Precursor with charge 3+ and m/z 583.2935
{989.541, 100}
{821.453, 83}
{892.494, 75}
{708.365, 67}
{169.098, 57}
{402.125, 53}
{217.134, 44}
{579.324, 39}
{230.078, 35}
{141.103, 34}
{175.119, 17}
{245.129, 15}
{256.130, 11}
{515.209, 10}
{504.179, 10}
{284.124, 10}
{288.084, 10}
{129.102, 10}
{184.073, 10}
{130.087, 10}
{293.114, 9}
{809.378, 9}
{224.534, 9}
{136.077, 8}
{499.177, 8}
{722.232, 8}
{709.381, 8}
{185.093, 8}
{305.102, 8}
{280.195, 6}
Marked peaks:
* 175.119 = y1 +R
* 579.324 = y4 +QYL
* 708.365 = y5 +E
* 821.453 = y6 +I
* 892.494 = y7 +A
* 989.541 = y8 +P
* 230.078 = b2 +ND
* 402.125 = b4 +GD
* 515.209 = b5 +I
* 141.103 = internal PA-CO
* 169.098 = internal PA
* 217.134 = internal PF-CO
* 245.129 = internal PF
* 288.084 = internal DGD
* 136.077 = imm(Y)
Proposed peptide: NDGDIPFPAIEQYLR - 99%
PTMs: none
Error: +0.6 ppm
Bond coverage: 9 of 14
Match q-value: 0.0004
Source protein: Synaptobrevin homolog YKT6 (SMACR_01930, A0A8S8ZGL1)
Residues: 114-128
Organism: Sordaria macrospora
Observed mass: 1746.859 Da
Order not shown by the fragments: N1-D2, G3-D4, P6-F7, Q12-L14

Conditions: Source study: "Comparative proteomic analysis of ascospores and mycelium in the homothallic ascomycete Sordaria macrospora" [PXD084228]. The origin of the sample is Sordaria macrospora. Sample conditions: genotype: wild type; medium: SWG medium. Protein cleavage by trypsin. Precursors were fragmented using HCD; instrument: Q Exactive HF.